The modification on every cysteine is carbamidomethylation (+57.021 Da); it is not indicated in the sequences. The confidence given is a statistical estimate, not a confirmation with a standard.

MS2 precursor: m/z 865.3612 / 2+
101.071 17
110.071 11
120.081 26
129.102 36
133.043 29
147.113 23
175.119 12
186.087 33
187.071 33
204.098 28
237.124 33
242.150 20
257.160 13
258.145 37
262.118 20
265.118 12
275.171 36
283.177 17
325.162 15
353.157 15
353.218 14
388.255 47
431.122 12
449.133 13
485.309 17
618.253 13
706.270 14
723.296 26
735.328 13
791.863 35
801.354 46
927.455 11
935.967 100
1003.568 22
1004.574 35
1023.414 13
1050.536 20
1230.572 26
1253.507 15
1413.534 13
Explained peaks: imm Q at 101.071, imm F at 120.081, imm C(cam) at 133.043, y2-18 at 186.087, y2-17 at 187.071, y2 at 204.098, b2 at 262.118, b10-18^2 at 618.253, b6 at 735.328, b8 at 1023.414, b10 at 1253.507, b11 at 1413.534
Ranking:
1) FNSEKECQETCIQG, good, 90%
PTMs: only the fixed ones
Theoretical neutral mass: 1728.7083 Da
Cleavages seen: 6 of 13
Taxon: Homo sapiens
Neutral mass: 1728.708 Da

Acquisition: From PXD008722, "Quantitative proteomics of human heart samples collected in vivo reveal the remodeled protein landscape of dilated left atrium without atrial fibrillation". The sample analysed here came from Homo sapiens. Conditions of this sample: material: right atrium biopsy; clinical group: mitral valve regurgitation; fraction: 7. The digest was prepared with trypsin. The spectra come from Q Exactive, and fragmentation was by HCD.